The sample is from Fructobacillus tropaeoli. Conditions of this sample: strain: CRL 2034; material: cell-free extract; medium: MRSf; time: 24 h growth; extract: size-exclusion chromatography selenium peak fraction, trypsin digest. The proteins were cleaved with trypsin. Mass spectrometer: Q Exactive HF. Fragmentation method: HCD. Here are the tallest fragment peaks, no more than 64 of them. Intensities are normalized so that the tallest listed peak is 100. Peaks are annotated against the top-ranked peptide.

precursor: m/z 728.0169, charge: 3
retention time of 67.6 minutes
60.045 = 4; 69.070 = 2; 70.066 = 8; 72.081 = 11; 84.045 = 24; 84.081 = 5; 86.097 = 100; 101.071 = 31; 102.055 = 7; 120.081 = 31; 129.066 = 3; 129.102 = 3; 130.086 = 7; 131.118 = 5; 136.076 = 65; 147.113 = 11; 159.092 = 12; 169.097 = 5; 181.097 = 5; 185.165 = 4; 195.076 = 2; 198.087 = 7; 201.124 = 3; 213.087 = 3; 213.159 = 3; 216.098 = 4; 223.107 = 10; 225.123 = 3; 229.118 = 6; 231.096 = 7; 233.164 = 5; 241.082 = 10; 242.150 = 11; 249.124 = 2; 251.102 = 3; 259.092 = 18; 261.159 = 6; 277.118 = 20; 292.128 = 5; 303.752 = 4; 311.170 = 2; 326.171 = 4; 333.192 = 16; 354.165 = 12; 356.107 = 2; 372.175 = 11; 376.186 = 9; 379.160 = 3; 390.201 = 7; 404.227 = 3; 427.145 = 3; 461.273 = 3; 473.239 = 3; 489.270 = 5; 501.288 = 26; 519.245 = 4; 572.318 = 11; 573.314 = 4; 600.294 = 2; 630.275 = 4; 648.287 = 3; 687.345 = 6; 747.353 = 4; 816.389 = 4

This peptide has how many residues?
The peptide has 18 residues.

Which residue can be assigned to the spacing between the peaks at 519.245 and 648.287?
It works out to 129.042, which fits glutamate (E) (residue mass 129.043).

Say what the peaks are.
147.113 is y1 +K | 333.192 is y2 +W | 404.227 is y3 +A | 501.288 is y4 +P | 572.318 is y5 +A | 687.345 is y6 +D | 816.389 is y7 +E | 259.092 is b2 +EE | 372.175 is b3 +L | 519.245 is b4 +F | 648.287 is b5 +E | 747.353 is b6 +V | 129.102 is y1-18 | 130.086 is y1-17 | 241.082 is b2-18 | 354.165 is b3-18 | 630.275 is b5-18 | 102.055 is a1 | 231.096 is a2 | 169.097 is int. AP | 185.165 is int. VI-28 | 198.087 is int. QS-18 | 201.124 is int. EV-28 | 213.159 is int. VI | 216.098 is int. QS | 223.107 is int. SY-28 | 229.118 is int. EV | 233.164 is int. LF-28 | 242.150 is int. IQ | 249.124 is int. FE-28 | 251.102 is int. SY | 261.159 is int. LF | 277.118 is int. FE | 292.128 is int. YQ | 376.186 is int. FEV | 379.160 is int. QSY | 390.201 is int. ELF | 489.270 is int. LFEV | 60.045 is imm(S) | 70.066 is imm(P) | 72.081 is imm(V) | 84.045 is imm(E-18) | 84.081 is imm(K-17) | 86.097 is imm(L/I) | 101.071 is imm(Q) | 120.081 is imm(F) | 136.076 is imm(Y) | 159.092 is imm(W)

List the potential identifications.
EELFEVIQSYQEDAPAWK (confident)

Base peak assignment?
The peak at m/z 86.097 belongs to imm(L/I), i.e. the immonium ion of leucine or isoleucine.